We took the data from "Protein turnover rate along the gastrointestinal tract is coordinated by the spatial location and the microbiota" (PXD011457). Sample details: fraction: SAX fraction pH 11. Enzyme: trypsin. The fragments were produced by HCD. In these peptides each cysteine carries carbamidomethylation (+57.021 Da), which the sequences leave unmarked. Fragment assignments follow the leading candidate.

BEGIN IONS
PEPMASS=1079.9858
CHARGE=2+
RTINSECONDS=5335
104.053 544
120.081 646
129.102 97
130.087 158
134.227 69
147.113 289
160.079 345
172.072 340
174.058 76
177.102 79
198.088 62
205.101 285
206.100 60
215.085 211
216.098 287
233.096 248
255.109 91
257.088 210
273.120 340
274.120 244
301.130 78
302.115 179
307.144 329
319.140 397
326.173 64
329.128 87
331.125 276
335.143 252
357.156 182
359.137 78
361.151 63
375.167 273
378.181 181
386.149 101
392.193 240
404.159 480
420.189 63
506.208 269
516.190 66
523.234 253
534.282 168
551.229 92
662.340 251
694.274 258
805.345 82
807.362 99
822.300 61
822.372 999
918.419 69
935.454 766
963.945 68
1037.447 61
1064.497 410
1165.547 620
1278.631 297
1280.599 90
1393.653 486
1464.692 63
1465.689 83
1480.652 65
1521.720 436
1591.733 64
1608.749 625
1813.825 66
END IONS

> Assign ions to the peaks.
m/z 147.113: y(1) +K
m/z 307.144: y(2) +C
m/z 378.181: y(3) +A
m/z 534.282: y(4) +R
m/z 662.340: y(5) +Q
m/z 822.372: y(6) +C
m/z 935.454: y(7) +I
m/z 1064.497: y(8) +E
m/z 1165.547: y(9) +T
m/z 1278.631: y(10) +L
m/z 1393.653: y(11) +D
m/z 1464.692: y(12) +A
m/z 1521.720: y(13) +G
m/z 1608.749: y(14) +S
m/z 963.945: y(17)++ +NGF
m/z 233.096: b(2) +MT
m/z 404.159: b(4) +NG
m/z 551.229: b(5) +F
m/z 129.102: y(1)-H2O
m/z 130.087: y(1)-NH3
m/z 361.151: y(3)-NH3
m/z 805.345: y(6)-NH3
m/z 1591.733: y(14)-NH3
m/z 215.085: b(2)-H2O
m/z 329.128: b(3)-H2O
m/z 386.149: b(4)-H2O
m/z 205.101: a(2)
m/z 319.140: a(3)
m/z 523.234: a(5)
m/z 172.072: internal NG
m/z 198.088: internal TN-H2O
m/z 216.098: internal TN
m/z 255.109: internal TNG-H2O
m/z 273.120: internal TNG
m/z 274.120: internal IC
m/z 331.125: internal SGAD
m/z 420.189: internal TNGF
m/z 104.053: imm M
m/z 120.081: imm F
m/z 1465.689: y(12) M+1

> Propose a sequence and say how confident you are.
MTNGFSGADLTEICQRACK
Probability correct: 0.99

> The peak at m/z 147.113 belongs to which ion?
mz=147.113; ion=y(1); description=the last residue (K), charge 1+

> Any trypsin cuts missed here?
1 skipped, after R16.

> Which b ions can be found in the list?
b2, b4 and b5.